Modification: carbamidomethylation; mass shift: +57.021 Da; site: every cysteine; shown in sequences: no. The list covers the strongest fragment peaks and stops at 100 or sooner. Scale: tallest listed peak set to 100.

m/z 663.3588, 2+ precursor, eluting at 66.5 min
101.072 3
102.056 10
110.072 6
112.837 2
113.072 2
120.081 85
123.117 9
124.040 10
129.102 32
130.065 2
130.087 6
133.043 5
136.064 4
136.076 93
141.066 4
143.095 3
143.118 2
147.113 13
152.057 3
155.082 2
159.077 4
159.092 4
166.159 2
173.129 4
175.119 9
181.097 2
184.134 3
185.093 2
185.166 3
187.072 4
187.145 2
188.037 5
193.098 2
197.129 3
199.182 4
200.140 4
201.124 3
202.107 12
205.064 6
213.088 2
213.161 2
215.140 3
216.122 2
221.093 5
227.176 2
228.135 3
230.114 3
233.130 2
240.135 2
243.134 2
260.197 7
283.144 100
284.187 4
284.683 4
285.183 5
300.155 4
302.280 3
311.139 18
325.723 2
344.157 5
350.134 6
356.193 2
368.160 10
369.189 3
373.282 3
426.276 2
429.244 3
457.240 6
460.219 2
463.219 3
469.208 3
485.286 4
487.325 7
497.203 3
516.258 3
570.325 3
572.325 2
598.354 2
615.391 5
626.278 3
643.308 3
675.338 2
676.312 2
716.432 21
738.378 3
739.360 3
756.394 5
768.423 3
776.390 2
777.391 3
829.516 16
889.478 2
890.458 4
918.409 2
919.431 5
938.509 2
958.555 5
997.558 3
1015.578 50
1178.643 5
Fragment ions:
147.11  y1 +K
260.20  y2 +L
373.28  y3 +I
487.33  y4 +N
716.43  y6 +TQ
829.52  y7 +L
958.56  y8 +E
1015.58  y9 +G
1178.64  y10 +Y
311.14  b2 +FY
368.16  b3 +G
497.20  b4 +E
129.10  y1-H2O
130.09  y1-NH3
598.35  y5-NH3
283.14  a2
469.21  a4
159.08  int(GE-CO)
187.07  int(GE)
187.15  int(LT-CO)
193.10  int(YG-CO)
197.13  int(LT-H2O)
199.18  int(IL-CO)
200.14  int(NI-CO)
215.14  int(LT)
221.09  int(YG)
227.18  int(IL)
228.14  int(NI)
230.11  int(TQ)
243.13  int(EL)
300.16  int(GEL)
344.16  int(TQN)
350.13  int(YGE)
356.19  int(QNI)
457.24  int(LTQN)
463.22  int(YGEL)
101.07  Q immonium
102.06  E immonium
120.08  F immonium
136.08  Y immonium
Candidate: FYGELTQNILK
Confidence: 99%
PTMs: none
Molecular formula: C62H96N14O18
Calculated monoisotopic mass: 1324.7027 Da
Explained intensity: 72%
From protein: Phosphoribulokinase (PRK, D8LBI0)
Organism: Ectocarpus siliculosus
Observed mass: 1324.703 Da

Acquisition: The sample analysed here came from Ectocarpus siliculosus. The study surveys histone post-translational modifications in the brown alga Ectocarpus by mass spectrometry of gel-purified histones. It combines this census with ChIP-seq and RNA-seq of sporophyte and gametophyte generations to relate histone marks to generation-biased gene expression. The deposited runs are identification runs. Experimental condition: strain: Ec32; material: histones from isolated nuclei; extract: acid-extracted histones, SDS-PAGE gel band, protease digest. Proteolytic enzyme: trypsin. Fragmentation by HCD; spectra measured on Q Exactive HF-X.